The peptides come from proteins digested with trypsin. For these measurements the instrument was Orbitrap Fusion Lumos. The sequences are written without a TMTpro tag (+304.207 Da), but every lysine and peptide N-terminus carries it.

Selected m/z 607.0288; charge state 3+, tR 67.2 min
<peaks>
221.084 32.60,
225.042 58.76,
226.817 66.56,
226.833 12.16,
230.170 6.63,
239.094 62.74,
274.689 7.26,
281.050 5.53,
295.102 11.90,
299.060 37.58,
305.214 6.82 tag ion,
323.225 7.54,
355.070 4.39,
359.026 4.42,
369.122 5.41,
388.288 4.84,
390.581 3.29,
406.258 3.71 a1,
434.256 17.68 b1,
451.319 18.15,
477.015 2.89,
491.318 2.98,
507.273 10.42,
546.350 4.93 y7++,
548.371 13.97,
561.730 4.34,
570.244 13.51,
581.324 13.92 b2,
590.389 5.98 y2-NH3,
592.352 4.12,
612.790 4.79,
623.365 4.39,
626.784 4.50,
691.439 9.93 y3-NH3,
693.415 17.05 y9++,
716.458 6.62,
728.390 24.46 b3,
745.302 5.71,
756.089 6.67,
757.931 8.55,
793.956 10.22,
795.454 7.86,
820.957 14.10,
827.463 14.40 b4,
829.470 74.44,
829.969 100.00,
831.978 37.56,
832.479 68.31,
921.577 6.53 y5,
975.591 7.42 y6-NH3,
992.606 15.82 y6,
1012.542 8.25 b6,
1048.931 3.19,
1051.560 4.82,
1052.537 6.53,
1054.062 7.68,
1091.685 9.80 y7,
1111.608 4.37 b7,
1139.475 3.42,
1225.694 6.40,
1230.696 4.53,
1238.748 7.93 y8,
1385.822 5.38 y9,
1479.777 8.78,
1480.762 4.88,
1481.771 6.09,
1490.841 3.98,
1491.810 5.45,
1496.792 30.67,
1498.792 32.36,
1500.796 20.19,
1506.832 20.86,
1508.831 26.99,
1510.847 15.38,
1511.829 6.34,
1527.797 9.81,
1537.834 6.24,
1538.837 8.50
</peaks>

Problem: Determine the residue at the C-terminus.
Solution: Arginine (R)

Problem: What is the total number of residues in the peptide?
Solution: 10 residues long.

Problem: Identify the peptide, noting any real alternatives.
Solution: EFFVANVTKR (prob. 99%)

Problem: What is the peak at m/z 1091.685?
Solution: Peak m/z 1091.685 -> y7: the last 7 residues (VANVTKR), charge 1+.

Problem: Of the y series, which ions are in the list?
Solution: y5, y6, y7, y8 and y9.

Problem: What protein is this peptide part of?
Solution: Succinate dehydrogenase subunit B (sdhB, Q6MRP9), residues 244 to 253.